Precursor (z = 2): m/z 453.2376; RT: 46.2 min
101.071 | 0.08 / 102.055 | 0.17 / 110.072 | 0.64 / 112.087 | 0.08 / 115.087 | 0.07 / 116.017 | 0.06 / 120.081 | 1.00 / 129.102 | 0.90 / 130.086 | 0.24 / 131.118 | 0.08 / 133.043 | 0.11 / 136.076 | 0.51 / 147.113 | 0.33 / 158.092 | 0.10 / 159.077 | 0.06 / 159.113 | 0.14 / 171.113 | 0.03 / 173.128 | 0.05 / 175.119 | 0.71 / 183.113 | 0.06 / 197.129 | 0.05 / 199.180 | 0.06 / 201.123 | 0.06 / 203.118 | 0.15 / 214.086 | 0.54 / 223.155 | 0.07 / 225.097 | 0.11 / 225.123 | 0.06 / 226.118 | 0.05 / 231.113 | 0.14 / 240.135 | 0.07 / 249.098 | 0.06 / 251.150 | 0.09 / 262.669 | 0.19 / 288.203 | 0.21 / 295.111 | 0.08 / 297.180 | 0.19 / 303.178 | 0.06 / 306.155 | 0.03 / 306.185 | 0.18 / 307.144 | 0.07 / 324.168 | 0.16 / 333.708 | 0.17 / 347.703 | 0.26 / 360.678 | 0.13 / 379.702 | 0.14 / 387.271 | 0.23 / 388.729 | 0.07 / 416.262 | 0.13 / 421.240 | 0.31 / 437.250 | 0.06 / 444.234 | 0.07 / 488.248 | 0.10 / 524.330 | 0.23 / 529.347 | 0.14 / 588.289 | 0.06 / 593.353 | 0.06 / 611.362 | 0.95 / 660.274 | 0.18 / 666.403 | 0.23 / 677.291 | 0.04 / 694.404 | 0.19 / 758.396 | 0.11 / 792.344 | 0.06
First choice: FM(+15.99)SHVIR
Estimated confidence: confident
PTMs: oxidation on M2; Bond coverage: 6 of 6; Protein match: Leucine-rich repeat-containing protein 37B (LRRC37B, Q96QE4); Taxon: Homo sapiens; Residues the ladder does not order: none
Peaks accounted for: 110.072: immonium H, 112.087: immonium R-NH3, 120.081: immonium F, 158.092: y(1)-NH3, 175.119: y(1), 225.097: int. SH, 231.113: b(2)-CH4SO, 262.669: y(4) 2+, 288.203: y(2), 295.111: b(2), 297.180: y(5)-H2O 2+, 306.155: int. SHV-H2O, 306.185: y(5) 2+, 324.168: int. SHV, 347.703: y(6)-CH4SO 2+, 379.702: y(6) 2+, 387.271: y(3), 421.240: precursor-CH4SO 2+, 437.250: int. SHVI, 444.234: precursor-H2O 2+, 524.330: y(4), 593.353: y(5)-H2O, 611.362: y(5), 694.404: y(6)-CH4SO, 758.396: y(6)

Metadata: Organism of origin: Homo sapiens. Recorded for this sample: material: ejaculated spermatozoa. Enzyme used for proteolysis: trypsin. Fragmentation mode: HCD.